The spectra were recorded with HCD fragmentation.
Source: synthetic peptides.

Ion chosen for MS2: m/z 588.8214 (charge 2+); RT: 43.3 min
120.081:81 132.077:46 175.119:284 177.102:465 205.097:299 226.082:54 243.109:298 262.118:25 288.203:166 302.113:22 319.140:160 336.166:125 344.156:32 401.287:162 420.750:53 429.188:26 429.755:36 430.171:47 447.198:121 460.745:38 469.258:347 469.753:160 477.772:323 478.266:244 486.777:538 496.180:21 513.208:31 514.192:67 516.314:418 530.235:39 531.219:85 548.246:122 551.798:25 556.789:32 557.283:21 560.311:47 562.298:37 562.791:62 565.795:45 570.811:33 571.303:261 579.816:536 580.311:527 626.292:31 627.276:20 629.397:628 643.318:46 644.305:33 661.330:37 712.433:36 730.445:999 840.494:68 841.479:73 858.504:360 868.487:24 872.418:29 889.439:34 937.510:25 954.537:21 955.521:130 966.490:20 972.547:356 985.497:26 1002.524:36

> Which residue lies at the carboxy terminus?
It is arginine (R).

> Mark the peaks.
175.119	y1 +R
288.203	y2 +I
401.287	y3 +L
516.314	y4 +D
629.397	y5 +L
730.445	y6 +T
858.504	y7 +Q
429.755	y7^2
972.547	y8 +N
486.777	y8^2
560.311	y9^2 +F
205.097	b2 +GF
319.140	b3 +N
447.198	b4 +Q
548.246	b5 +T
661.330	b6 +L
889.439	b8 +DL
1002.524	b9 +I
712.433	y6-18
840.494	y7-18
841.479	y7-17
420.750	y7-18^2
954.537	y8-18
955.521	y8-17
477.772	y8-18^2
478.266	y8-17^2
551.798	y9-17^2
302.113	b3-17
429.188	b4-18
430.171	b4-17
530.235	b5-18
531.219	b5-17
643.318	b6-18
644.305	b6-17
872.418	b8-17
985.497	b9-17
177.102	a2
579.816	parent-18^2
580.311	parent-17^2
243.109	int NQ
262.118	int FN
344.156	int NQT
120.081	Imm-F

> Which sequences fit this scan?
#1 GFNQTLDLIR	99%